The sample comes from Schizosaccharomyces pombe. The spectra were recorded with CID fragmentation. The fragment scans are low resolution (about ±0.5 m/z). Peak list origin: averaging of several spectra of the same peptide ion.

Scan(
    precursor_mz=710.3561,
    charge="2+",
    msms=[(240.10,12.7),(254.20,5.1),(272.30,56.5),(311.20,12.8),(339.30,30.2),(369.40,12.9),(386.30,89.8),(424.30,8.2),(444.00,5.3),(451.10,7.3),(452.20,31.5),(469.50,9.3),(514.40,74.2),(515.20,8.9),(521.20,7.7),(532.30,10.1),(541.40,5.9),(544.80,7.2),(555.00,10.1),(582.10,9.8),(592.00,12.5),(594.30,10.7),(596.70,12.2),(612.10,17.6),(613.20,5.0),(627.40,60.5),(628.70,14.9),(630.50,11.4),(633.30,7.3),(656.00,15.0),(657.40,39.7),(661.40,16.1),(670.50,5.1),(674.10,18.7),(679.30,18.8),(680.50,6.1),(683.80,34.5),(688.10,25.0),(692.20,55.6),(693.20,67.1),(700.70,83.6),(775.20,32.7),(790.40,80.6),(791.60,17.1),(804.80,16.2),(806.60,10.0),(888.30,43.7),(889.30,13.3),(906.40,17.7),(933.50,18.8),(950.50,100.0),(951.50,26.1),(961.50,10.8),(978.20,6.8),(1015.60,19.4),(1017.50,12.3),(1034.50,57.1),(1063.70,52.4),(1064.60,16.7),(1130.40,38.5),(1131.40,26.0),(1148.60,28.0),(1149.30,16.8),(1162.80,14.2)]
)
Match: EQVLC(cam)YLQNPR
Confidence: almost certain
Other possibilities: -
Calculated mass: 1418.6976 Da
Intensity explained: 51%
Bond coverage: 8 of 10
Protein: SAGA complex/NuA4 acetyltransferase complex subunit Tra1 (tra1, Q9HFE8)
Protein's organism: Schizosaccharomyces pombe
Residues the ladder does not order: E1-Q2, P10-R11
Labelled peaks: 950.50 (y7) | 386.30 (y3) | 790.40 (y6) | 514.40 (y4) | 627.40 (y5) | 1034.50 (b8) | 272.30 (y2) | 1063.70 (y8) | 452.20 (b4-H2O) | 339.30 (b3-H2O) | 1148.60 (b9) | 951.50 (y7 13C) | 933.50 (y7-NH3) | 906.40 (b7) | 791.60 (y6 13C) | 1064.60 (y8 13C) | 1162.80 (y9) | 240.10 (b2-H2O) | 1017.50 (b8-NH3) | 630.50 (b5) | 532.30 (y8^2) | 582.10 (y9^2) | 254.20 (y2-H2O)